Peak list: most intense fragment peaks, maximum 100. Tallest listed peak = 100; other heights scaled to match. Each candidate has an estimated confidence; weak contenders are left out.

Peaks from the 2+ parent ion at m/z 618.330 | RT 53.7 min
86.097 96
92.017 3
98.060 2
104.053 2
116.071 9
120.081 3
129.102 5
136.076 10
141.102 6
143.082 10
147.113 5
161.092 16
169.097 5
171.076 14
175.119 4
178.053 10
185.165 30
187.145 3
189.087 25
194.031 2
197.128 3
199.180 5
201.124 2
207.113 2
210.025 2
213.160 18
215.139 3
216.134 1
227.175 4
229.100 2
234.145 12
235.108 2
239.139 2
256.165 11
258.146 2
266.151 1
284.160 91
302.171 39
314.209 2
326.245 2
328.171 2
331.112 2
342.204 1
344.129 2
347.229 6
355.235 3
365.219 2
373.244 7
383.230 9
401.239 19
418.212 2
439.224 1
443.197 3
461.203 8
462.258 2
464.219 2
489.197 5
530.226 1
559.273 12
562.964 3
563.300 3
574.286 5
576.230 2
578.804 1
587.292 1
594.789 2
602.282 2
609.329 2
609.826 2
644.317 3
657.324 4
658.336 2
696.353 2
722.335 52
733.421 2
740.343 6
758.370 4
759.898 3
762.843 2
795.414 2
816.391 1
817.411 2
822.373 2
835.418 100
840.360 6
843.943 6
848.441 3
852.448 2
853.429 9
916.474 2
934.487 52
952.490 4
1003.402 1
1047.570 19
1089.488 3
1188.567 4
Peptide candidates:
  STLVIYD[Dehydrated]DLSK	fair, 80%
  STLVIYDD[Dehydrated]LSK	speculative, 5%
The peaks do not settle the modification site.
Protein match: ATP synthase subunit alpha (atpA, P27179); Protein positions: 256-266; Measured neutral mass: 1234.645 Da
Interpreted peaks, assuming the first: [(147.113, "y1"), (234.145, "y2"), (347.229, "y3"), (462.258, "y4"), (559.273, "y5"), (722.335, "y6"), (835.418, "y7"), (418.212, "y7(2+)"), (934.487, "y8"), (1047.570, "y9"), (189.087, "b2"), (302.171, "b3"), (401.239, "b4"), (129.102, "y1-H2O"), (216.134, "y2-H2O"), (817.411, "y7-H2O"), (916.474, "y8-H2O"), (171.076, "b2-H2O"), (284.160, "b3-H2O"), (383.230, "b4-H2O"), (161.092, "a2"), (373.244, "a4"), (609.329, "precursor-H2O(2+)"), (185.165, "int(LV-CO)"), (187.145, "int(TL-CO)"), (197.128, "int(TL-H2O)"), (201.124, "int(LS)"), (213.160, "int(LV)"), (215.139, "int(TL)"), (314.209, "int(TLV)"), (326.245, "int(LVI)"), (489.197, "int(IYD[Dehydrated]D)"), (86.097, "L/I immonium"), (136.076, "Y immonium"), (609.826, "precursor-H2O(2+) 13C")]

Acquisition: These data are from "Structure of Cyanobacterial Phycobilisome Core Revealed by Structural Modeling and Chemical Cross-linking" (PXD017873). The biological source of the sample is Synechocystis sp. PCC 6803 substr. GT-S. Recorded for this sample: treatment: BS3 chemical cross-linking. Digest: trypsin. Which instrument? Q Exactive HF.